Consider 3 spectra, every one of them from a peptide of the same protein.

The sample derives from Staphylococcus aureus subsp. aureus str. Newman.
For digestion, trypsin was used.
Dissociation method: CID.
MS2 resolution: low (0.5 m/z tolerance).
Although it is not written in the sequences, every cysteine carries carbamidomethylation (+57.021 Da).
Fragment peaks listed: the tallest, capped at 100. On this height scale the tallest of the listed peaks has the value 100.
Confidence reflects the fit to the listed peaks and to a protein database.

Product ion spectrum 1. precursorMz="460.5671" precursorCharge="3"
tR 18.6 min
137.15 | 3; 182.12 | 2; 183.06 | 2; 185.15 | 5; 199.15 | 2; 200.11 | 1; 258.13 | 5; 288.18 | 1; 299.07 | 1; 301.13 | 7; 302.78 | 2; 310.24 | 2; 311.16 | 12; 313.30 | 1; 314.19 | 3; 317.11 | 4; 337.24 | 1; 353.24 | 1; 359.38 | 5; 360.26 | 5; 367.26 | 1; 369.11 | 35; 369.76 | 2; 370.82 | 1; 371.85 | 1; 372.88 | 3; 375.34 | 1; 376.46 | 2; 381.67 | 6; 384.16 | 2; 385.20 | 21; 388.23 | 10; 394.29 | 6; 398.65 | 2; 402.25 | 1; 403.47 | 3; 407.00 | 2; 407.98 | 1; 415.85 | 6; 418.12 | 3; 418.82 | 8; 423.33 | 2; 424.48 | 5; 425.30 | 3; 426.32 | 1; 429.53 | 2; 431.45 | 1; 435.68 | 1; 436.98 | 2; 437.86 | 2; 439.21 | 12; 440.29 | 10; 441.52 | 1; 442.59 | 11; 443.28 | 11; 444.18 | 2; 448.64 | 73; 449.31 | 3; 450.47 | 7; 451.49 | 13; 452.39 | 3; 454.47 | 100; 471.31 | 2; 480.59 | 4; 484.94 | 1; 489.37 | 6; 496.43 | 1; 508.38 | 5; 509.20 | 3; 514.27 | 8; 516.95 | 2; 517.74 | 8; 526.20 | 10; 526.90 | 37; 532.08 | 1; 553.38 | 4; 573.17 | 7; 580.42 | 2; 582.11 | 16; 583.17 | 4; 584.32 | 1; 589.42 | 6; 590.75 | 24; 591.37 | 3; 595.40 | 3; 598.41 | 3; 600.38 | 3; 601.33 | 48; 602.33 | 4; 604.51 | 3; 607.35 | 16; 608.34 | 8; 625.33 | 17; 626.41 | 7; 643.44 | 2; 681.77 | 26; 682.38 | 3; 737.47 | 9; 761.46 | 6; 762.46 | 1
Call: QAQESVK(+8)SEAER(+10)
Est. probability: 99%
Competing matches: none
Annotated peaks: y1 185.15, b3-NH3 311.16, y2 314.19, y6++ 369.11, y3 385.20, y7++ 418.82, b4-H2O 439.21, parent-H2O+++ 454.47, y4 514.27, b5-H2O 526.20, y9++ 526.90, y10++ 590.75, y5 601.33, y5 M+1 602.33, b6-H2O 625.33, y6 737.47

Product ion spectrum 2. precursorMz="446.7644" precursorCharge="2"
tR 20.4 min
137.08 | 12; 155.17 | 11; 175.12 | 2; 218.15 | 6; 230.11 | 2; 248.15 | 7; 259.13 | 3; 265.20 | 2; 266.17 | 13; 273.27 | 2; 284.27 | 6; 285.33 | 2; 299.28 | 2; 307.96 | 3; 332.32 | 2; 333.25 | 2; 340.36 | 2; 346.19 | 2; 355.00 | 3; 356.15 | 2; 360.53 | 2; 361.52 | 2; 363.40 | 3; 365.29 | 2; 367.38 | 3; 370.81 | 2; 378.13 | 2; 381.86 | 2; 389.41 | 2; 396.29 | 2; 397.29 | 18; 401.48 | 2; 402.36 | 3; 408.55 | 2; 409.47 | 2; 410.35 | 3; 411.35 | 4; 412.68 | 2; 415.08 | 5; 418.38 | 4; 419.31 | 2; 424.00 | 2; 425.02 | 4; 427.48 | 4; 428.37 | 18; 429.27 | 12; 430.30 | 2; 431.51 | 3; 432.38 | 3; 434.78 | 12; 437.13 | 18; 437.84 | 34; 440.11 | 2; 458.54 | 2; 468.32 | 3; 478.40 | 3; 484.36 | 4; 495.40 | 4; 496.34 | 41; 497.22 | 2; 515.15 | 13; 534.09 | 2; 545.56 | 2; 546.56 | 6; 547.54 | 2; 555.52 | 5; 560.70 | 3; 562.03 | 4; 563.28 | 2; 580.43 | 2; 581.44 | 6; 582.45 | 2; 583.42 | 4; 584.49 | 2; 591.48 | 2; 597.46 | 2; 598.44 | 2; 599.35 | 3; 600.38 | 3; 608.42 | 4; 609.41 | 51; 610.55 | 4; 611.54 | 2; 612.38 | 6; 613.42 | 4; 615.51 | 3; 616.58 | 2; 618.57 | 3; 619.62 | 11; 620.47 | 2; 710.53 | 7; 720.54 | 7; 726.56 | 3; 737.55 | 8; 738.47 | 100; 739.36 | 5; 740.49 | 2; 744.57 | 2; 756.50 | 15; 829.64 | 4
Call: R(+10)ISEIEK(+8)
Est. probability: 99%
Competing matches: none
Annotated peaks: y1-H2O 137.08, y1 155.17, y2-H2O 266.17, y2 284.27, b3 367.38, y3 397.29, parent-H2O++ 437.84, b4-H2O 478.40, b4 496.34, b4 M+1 497.22, b5-H2O 591.48, b5 609.41, b5 M+1 610.55, y6 726.56, b6 738.47, b6 M+1 739.36

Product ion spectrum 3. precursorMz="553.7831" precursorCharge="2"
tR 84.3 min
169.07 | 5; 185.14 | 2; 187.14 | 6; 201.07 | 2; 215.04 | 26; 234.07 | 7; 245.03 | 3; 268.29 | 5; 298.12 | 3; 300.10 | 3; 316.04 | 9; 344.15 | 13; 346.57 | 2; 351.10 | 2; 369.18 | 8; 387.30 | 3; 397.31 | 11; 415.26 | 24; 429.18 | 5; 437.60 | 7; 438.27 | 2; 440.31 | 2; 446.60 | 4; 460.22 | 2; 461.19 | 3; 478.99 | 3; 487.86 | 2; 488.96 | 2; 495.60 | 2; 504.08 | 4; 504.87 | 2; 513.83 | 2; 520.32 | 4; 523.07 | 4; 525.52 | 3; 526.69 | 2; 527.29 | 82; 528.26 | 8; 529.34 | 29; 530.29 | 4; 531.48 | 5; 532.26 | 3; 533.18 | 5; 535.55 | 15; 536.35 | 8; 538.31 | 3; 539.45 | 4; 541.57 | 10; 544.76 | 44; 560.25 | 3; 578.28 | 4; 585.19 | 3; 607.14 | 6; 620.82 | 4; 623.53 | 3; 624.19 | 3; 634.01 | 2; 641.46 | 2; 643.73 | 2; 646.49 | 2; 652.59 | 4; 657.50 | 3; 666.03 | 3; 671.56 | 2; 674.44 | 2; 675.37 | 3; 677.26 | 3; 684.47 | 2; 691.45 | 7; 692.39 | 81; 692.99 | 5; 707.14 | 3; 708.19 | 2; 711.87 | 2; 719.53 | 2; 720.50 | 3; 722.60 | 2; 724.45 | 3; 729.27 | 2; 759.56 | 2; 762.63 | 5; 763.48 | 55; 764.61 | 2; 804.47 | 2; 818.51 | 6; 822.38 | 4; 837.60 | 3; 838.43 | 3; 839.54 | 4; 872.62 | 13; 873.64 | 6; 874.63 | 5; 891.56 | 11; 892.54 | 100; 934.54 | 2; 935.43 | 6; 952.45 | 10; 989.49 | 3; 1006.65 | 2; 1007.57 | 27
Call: VDEAYNFLK(+8)
Est. probability: 99%
Competing matches: none
Annotated peaks: a2 187.14, b2 215.04, y2 268.29, a3 316.04, b3 344.15, y3-H2O 397.31, y3 415.26, y4 529.34, y4 M+1 530.29, parent-H2O++ 544.76, b5-H2O 560.25, b5 578.28, y5 692.39, y6 763.48, y6 M+1 764.61, b7-NH3 822.38, y7 892.54, b8-H2O 934.54, b8-NH3 935.43, b8 952.45, y8-H2O 989.49, y8 1007.57

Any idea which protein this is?
Small ribosomal subunit protein uS2 (rpsB, A6QGF6).

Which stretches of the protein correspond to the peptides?
VDEAYNFLK (50-58), QAQESVKSEAER (75-86), RISEIEK (113-119).

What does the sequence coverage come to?
The protein has 255 residues and they cover 28 of them (11%).